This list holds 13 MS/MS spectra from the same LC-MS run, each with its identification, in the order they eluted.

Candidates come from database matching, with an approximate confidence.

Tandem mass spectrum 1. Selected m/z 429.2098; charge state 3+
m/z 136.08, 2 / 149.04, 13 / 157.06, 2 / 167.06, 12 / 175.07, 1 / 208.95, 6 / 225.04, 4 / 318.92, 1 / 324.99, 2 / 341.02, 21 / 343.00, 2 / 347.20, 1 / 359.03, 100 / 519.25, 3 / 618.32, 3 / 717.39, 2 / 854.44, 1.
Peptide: SDTQHVVGDTAR (probable, 90%)
Fragment ions:
y6	618.32
y5	519.25
y7	717.39
y8	854.44
y3	347.20
a2	175.07

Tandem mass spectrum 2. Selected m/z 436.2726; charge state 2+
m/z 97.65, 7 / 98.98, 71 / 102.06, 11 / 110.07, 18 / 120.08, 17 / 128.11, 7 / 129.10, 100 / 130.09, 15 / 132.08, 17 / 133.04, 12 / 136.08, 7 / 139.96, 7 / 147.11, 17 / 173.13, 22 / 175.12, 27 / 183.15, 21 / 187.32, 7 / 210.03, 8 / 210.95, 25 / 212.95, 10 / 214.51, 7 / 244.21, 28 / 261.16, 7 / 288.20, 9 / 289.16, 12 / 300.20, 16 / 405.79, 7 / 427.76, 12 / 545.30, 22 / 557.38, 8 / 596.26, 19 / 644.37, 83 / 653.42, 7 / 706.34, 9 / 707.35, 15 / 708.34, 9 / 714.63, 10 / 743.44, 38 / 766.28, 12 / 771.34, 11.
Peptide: KVVQELR (confident, 99%)
Fragment ions:
y5	644.37
y6	743.44
y1	175.12
y4	545.30
parent-NH3++	427.76
immonium E	102.06
y2	288.20

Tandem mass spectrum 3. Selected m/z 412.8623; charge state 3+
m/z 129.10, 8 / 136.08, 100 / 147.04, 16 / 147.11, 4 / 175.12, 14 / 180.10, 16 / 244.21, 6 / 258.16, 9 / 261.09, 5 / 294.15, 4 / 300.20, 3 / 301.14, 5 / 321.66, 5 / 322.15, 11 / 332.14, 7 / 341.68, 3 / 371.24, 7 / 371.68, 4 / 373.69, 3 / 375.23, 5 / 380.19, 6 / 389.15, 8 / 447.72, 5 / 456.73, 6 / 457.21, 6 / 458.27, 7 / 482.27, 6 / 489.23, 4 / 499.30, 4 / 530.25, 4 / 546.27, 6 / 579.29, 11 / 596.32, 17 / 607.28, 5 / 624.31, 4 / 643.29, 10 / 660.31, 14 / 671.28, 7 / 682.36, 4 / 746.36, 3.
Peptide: LM(ox)TESHM(ox)SLR (probable, 90%)
Fragment ions:
y1	175.12
y4-CH4SO	458.27
y5-NH3++	321.66
y3	375.23
y6-CH4SO	682.36
y6-CH4SO++	341.68
y6++	373.69
y6	746.36

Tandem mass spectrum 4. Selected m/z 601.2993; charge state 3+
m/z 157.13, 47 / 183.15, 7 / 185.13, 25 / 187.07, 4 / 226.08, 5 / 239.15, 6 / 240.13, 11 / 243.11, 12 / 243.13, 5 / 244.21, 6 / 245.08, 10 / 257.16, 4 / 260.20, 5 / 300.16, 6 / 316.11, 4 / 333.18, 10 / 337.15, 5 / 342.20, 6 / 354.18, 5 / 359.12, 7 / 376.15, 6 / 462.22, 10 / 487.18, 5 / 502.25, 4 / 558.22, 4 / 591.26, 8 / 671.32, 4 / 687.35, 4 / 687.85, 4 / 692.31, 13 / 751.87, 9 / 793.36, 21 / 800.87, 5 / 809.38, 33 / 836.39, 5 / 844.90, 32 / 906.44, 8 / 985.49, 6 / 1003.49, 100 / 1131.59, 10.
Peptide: LADENQKPITTEEGEK (confident, 99%)
Fragment ions:
y9	1003.49
a2	157.13
y14++	809.38
y15++	844.90
b2	185.13
y7	793.36
y6	692.31
int(NQ)	243.11
int(DE)	245.08
y10	1131.59
y3	333.18
y4	462.22
y13++	751.87
y5	591.26
y8	906.44
int(DEN)	359.12
b3	300.16
y9-H2O	985.49
y15-NH3++	836.39
int(DENQ)	487.18
y14-NH3++	800.87
y12++ isotope	687.85
int(AD)	187.07
y9++	502.25
y12++	687.35
int(ADE)	316.11
int(QK)	257.16

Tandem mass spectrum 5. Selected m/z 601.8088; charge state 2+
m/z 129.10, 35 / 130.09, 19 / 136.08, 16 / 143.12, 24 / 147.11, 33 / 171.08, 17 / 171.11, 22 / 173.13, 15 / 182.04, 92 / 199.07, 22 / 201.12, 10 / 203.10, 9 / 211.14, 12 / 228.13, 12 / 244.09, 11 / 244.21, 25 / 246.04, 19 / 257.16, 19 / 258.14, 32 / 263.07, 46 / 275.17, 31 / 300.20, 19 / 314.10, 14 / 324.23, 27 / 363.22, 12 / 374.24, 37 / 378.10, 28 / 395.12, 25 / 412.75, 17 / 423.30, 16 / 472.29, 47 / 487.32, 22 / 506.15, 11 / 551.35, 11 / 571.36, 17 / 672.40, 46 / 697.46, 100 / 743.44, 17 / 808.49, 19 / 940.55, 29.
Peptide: DM(ox)DQPLLVQK (confident, 99%)
Fragment ions:
y6	697.46
b2	263.07
y3	374.24
y1-H2O	129.10
y1	147.11
y2-NH3	258.14
y2	275.17
y8	940.55
b3	378.10
int(PLL)	324.23
b2-CH4SO	199.07
y4	487.32
y7-NH3	808.49
y1-NH3	130.09
y2-H2O	257.16
int(PLLV)	423.30
b3-CH4SO	314.10
int(PLLVQ)	551.35
b4	506.15

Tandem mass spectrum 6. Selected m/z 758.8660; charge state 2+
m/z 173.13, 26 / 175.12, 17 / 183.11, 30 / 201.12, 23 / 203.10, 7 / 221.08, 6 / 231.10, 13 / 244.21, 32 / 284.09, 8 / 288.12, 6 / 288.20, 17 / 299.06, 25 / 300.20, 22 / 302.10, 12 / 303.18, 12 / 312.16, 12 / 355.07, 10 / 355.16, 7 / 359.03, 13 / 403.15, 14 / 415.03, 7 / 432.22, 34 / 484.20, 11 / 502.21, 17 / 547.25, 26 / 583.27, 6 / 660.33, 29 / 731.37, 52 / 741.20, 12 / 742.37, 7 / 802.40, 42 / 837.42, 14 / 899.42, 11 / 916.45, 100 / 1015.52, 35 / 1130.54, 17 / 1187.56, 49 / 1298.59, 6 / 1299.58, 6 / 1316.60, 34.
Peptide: VTEGDVNAAIDEGAR (confident, 99%)
Fragment ions:
y9	916.45
y7	731.37
y12	1187.56
y8	802.40
y10	1015.52
y13	1316.60
y4	432.22
b2-H2O	183.11
y6	660.33
a2	173.13
y5	547.25
b2	201.12
y11	1130.54
y1	175.12
b5	502.21
int(TEGD)	403.15
int(TE)	231.10
y3	303.18
int(EGD)	302.10
b3-H2O	312.16
y9-NH3	899.42
b5-H2O	484.20
int(EGD-H2O)	284.09
int(TE-CO)	203.10
y13-NH3	1299.58
int(TEG)	288.12
y13-H2O	1298.59
b6-H2O	583.27

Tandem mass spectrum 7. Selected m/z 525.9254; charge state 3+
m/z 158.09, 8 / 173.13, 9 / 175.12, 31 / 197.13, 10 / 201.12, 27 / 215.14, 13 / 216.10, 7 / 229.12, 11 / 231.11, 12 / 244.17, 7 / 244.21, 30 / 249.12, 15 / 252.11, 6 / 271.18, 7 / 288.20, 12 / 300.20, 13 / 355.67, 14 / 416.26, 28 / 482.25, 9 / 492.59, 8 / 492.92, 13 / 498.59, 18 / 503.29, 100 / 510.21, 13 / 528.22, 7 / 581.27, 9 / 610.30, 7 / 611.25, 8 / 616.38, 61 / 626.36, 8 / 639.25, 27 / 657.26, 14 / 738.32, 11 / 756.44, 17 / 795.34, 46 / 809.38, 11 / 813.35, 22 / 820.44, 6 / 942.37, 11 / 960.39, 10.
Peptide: EFNHEVGM(ox)LSQLR (confident, 99%)
Fragment ions:
y4	503.29
y5	616.38
b7-H2O	795.34
y1	175.12
y3	416.26
b5-H2O	639.25
int(LS)	201.12
b7	813.35
y7-CH4SO	756.44
a2	249.12
b5	657.26
b4-H2O	510.21
y2	288.20
b8-H2O	942.37
b6-H2O	738.32
int(EV)	229.12
b8	960.39
int(LS-CO)	173.13
y1-NH3	158.09
y2-NH3	271.18
int(SQ)	216.10
b4	528.22
int(NH)	252.11
y7	820.44

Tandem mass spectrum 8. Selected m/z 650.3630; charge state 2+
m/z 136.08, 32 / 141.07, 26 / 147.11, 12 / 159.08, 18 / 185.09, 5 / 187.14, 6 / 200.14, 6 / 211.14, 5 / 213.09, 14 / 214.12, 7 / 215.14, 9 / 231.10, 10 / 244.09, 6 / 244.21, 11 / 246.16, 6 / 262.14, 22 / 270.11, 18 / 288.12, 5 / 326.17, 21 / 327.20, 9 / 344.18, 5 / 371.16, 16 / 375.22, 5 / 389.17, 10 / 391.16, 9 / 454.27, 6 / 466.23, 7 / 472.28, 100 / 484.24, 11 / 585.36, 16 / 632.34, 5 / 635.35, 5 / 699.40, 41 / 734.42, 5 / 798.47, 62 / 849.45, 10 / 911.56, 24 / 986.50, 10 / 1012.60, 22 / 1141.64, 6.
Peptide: GTETLVNLPLDK (confident, 99%)
Fragment ions:
y4	472.28
y7	798.47
y6	699.40
b2-H2O	141.07
y8	911.56
y2	262.14
y9	1012.60
int(PLD)	326.17
b2	159.08
b3-H2O	270.11
y5	585.36
b4-H2O	371.16
int(TE-H2O)	213.09
y1	147.11
b5-H2O	484.24
int(TE)	231.10
b4	389.17
int(LVN)	327.20
int(TL)	215.14
int(VN)	214.12
int(TL-CO)	187.14
y4-H2O	454.27
y10	1141.64
int(ETL)	344.18
y3	375.22
b3	288.12
int(LP)	211.14
Probable second peptide in the scan: YNTNETELHDVLFEAR, 3+, precursor 650.98. Ions: y2 246.16, y5 635.35, y6 734.42, y7 849.45, y8 986.50

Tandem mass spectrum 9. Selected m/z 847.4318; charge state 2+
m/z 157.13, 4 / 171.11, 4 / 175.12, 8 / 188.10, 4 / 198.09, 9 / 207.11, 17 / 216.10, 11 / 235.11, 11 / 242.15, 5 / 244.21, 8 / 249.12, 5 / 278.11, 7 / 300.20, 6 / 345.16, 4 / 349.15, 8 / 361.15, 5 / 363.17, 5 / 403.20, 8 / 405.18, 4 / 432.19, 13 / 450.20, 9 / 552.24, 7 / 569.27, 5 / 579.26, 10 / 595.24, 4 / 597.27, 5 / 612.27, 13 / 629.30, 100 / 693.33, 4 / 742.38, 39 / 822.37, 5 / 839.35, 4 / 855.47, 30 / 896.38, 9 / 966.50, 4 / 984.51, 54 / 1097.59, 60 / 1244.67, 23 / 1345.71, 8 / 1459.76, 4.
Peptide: AYNTFIELLPENNR (confident, 99%)
Fragment ions:
y5	629.30
y9	1097.59
y8	984.51
y6	742.38
y7	855.47
y10	1244.67
a2	207.11
y5-NH3	612.27
b4-H2O	432.19
int(NT)	216.10
b2	235.11
b5-H2O	579.26
b4	450.20
int(NT-H2O)	198.09
y11	1345.71
y3	403.20
b3	349.15
y1	175.12
int(YN)	278.11
a5	569.27
b5	597.27
b7-NH3	822.37
int(NTF)	363.17
int(TF)	249.12
y8-H2O	966.50
y12	1459.76
b6-NH3	693.33
int(NT-CO)	188.10
int(NTF-H2O)	345.16

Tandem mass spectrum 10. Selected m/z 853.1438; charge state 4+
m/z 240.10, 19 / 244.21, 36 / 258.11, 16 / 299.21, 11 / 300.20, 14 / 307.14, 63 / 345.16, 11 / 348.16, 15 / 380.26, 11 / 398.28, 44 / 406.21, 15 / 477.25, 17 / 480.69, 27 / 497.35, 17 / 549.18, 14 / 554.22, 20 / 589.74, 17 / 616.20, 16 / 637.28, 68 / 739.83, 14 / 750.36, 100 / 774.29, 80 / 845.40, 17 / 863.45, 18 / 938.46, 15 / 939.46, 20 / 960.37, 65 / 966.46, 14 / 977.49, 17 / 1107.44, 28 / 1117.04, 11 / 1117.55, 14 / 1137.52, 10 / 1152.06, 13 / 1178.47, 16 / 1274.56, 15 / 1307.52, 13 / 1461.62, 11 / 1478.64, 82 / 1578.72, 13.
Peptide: C(cam)PGM(ox)SPQWFAEQVGIKVPEDC(cam)NIIC(cam)AVC(cam)K (probable, 90%); else PC(cam)GM(ox)SPQWFAEQVGIKVPEDC(cam)NIIC(cam)AVC(cam)K (unlikely, 10%)
Two adjacent residues could be the other way round.
Fragment ions (top candidate):
y6	750.36
y12	1478.64
b7	774.29
y5	637.28
b8	960.37
y2	307.14
int(VGIK)	398.28
b9	1107.44
int(EQ-H2O)	240.10
y7	863.45
y4	477.25
y8	977.49
int(PEDC(cam)N)	616.20
b10	1178.47
int(EQ)	258.11
y16++	938.46
y3	406.21
int(FAE)	348.16
b17++	966.46
b5	549.18
y12++	739.83
y20++	1152.06
b11	1307.52
int(GIK)	299.21
y12-NH3	1461.62
int(IC(cam)A)	345.16
y9	1137.52

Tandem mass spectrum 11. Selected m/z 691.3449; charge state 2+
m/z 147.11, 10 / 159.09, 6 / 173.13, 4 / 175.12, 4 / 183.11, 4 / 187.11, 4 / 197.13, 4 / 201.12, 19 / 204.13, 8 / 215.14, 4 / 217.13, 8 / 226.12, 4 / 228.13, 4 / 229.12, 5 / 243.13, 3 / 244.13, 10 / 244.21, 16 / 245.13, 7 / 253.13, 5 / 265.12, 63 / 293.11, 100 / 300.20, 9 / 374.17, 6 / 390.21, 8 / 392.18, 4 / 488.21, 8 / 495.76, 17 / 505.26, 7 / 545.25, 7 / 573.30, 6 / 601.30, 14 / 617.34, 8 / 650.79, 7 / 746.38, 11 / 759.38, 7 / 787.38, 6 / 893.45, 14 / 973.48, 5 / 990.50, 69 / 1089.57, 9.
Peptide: YEVPFENLWGK (confident, 99%)
Fragment ions:
b2	293.11
y8	990.50
a2	265.12
int(EV-CO)	201.12
y8++	495.76
y7	893.45
y10-NH3++	601.30
y6	746.38
y1	147.11
y9	1089.57
int(PF-CO)	217.13
int(PFEN)	488.21
y5	617.34
y2	204.13
y3	390.21
int(PF)	245.13
int(PFENLW)	787.38
b3-H2O	374.17
immonium W	159.09
int(EV)	229.12
y8-NH3	973.48
int(NL)	228.13
y2-NH3	187.11
b3	392.18
int(VP)	197.13

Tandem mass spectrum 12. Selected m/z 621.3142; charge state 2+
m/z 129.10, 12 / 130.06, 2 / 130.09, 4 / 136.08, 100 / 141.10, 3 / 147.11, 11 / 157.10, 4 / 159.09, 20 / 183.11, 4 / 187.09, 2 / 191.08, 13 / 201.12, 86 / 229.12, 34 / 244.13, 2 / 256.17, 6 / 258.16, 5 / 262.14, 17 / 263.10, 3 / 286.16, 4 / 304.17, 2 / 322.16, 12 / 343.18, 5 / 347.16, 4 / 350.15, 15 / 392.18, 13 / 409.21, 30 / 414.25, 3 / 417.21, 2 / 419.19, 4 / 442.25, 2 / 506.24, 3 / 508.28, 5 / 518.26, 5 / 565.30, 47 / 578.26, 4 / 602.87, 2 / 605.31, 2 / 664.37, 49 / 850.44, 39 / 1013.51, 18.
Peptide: DLYWVGVFDK (confident, 99%)
Fragment ions:
immonium Y	136.08
a2	201.12
y6	664.37
y5	565.30
y7	850.44
b2	229.12
y3	409.21
immonium W	159.09
y8	1013.51
y2	262.14
int(YW)	350.15
b3	392.18
y1-H2O	129.10
int(YW-CO)	322.16
y1	147.11
int(VGV)	256.17
y4	508.28
int(WVG)	343.18
int(WV-CO)	258.16
int(WV)	286.16
y1-NH3	130.09
int(GVFD)	419.19
b4	578.26
int(VG)	157.10
int(YWVG)	506.24
int(FD)	263.10
y7-NH3++	417.21
int(GVF)	304.17
y2-H2O	244.13
int(WVGV)	442.25

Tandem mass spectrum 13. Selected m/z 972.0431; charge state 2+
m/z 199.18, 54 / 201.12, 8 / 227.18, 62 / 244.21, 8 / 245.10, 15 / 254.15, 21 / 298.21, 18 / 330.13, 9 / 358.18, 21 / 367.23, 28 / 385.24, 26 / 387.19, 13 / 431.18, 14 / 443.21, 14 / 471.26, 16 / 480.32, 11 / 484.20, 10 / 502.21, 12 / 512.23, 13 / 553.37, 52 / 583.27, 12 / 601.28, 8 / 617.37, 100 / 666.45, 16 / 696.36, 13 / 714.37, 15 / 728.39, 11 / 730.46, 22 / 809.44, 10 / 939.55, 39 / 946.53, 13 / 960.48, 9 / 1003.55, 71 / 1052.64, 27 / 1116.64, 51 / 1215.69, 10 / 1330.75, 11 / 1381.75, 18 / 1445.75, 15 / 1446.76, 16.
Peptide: LIASIDDVLGTDIPM(ox)LLK (confident, 99%)
Fragment ions:
y5	617.37
y9	1003.55
b2	227.18
a2	199.18
y5-CH4SO	553.37
y10	1116.64
y9-CH4SO	939.55
b4-H2O	367.23
y10-CH4SO	1052.64
b4	385.24
y6	730.46
int(IPM(ox))	358.18
y13-CH4SO	1381.75
b3	298.21
y6-CH4SO	666.45
y13 isotope	1446.76
int(IPM(ox)L)	471.26
int(PM(ox))	245.10
y13-H2O++	714.37
y13	1445.75
int(SIDD)	431.18
int(IDDV)	443.21
int(ASID)	387.19
y8	946.53
b5-H2O	480.32
b7	728.39
b8-H2O	809.44
y11	1215.69
int(DDV)	330.13
int(SI)	201.12

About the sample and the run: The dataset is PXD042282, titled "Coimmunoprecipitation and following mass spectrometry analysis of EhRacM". Material from Entamoeba histolytica HM-1:IMSS was analysed. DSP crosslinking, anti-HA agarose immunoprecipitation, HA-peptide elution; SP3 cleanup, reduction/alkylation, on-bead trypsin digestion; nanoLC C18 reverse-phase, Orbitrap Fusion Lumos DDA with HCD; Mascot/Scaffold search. The sample: strain: HM-1:IMSS; material: trophozoites; genotype: HA-EhRacM overexpression; treatment: DSP crosslinking; medium: BIS medium; extract: anti-HA co-immunoprecipitation eluate. Protease: trypsin. The spectra were recorded on Orbitrap Fusion Lumos.